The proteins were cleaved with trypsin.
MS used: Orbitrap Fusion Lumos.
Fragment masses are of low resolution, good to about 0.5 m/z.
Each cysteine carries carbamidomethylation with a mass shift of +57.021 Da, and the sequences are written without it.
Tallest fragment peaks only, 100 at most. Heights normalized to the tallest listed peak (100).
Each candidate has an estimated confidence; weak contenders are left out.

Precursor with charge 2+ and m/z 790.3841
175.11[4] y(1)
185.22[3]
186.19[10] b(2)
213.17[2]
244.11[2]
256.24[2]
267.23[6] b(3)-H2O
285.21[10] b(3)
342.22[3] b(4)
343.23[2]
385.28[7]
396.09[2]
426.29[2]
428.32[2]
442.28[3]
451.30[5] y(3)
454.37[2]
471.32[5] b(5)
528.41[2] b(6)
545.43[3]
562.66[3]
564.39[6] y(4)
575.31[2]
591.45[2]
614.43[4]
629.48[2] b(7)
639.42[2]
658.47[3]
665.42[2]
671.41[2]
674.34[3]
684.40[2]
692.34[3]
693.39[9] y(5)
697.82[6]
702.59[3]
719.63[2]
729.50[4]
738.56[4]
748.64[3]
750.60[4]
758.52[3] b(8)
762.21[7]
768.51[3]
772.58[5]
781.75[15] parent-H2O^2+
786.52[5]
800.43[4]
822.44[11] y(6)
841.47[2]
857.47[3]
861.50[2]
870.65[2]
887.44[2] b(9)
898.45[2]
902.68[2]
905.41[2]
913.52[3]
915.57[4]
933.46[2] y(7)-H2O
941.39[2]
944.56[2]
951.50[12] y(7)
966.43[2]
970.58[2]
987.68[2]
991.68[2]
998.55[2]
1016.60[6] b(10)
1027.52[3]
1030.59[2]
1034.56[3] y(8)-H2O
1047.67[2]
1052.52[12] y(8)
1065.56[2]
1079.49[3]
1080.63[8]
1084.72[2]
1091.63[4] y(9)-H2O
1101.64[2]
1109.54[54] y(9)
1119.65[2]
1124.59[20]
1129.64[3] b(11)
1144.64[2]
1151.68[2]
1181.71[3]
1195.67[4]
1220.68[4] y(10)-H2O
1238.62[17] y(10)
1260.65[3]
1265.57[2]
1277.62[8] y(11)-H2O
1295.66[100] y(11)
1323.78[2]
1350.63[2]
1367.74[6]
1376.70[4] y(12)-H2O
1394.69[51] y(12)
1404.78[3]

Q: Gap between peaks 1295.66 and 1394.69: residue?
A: Observed difference: 99.03. Matching residue: valine (V). Residue mass: 99.07.

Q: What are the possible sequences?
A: GKVGEGTEEEIFER
Estimated probability: 99%

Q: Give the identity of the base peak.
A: The ion y(11) gives the peak at m/z 1295.66; it corresponds to the last 11 residues (GEGTEEEIFER), charge 1+.

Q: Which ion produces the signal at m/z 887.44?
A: m/z: 887.44 | Ion: b(9) | Description: the first 9 residues (GKVGEGTEE), charge 1+

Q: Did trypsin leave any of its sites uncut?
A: 1 altogether: after K2.

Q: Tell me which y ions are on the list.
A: y1, y3, y4, y5, y6, y7, y8, y9, y10, y11 and y12.